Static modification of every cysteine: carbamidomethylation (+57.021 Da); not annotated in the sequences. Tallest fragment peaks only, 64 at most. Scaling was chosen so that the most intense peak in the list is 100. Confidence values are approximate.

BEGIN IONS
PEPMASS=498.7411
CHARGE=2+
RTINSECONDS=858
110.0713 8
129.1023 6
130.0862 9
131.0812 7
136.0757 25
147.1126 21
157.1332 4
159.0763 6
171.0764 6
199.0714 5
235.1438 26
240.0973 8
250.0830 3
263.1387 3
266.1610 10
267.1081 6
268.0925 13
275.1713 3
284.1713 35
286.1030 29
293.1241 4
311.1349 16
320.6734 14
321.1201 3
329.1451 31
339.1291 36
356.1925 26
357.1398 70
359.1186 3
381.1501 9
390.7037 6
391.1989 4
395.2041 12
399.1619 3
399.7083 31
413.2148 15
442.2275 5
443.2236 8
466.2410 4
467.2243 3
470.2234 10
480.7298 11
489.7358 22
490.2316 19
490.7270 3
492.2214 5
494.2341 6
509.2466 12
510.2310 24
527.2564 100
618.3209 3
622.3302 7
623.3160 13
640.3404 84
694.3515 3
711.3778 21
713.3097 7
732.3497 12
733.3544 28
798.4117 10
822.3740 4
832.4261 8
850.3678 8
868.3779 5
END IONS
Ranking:
1. [-17.0265]-QSSALNEHK, 99%
Modifications: cyclisation to pyroglutamate on the N-terminus
Formula: C41H65N13O16
Cleavages seen: 8 of 8
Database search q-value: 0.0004
Measured neutral mass: 995.468 Da
Interpreted peaks:
  110.0713 H immonium
  129.1023 y1-H2O
  130.0862 y1-NH3
  131.0812 SA-CO internal
  147.1126 y1
  159.0763 SA internal
  171.0764 a2
  199.0714 b2
  266.1610 y2-H2O
  267.1081 EH internal
  268.0925 b3-H2O
  284.1713 y2
  286.1030 b3
  320.6734 y5++
  329.1451 a4
  339.1291 b4-H2O
  356.1925 y6++
  357.1398 b4
  381.1501 NEH internal
  390.7037 y7-H2O++
  391.1989 y7-NH3++
  395.2041 y3-H2O
  399.7083 y7++
  413.2148 y3
  442.2275 a5
  443.2236 y8++
  470.2234 b5
  489.7358 prec-H2O++
  490.2316 prec-NH3++
  490.7270 prec-NH3++ iso1
  494.2341 LNEH internal
  509.2466 y4-H2O
  510.2310 y4-NH3
  527.2564 y4
  622.3302 y5-H2O
  623.3160 y5-NH3
  640.3404 y5
  694.3515 y6-NH3
  711.3778 y6
  713.3097 b7
  798.4117 y7
  822.3740 a8
  850.3678 b8

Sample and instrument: The sample: run type: standard; material: synthetic tryptic peptide pool. Fragment spectra were generated by HCD and measured on Orbitrap Fusion ETD. The peptides are synthetic standards.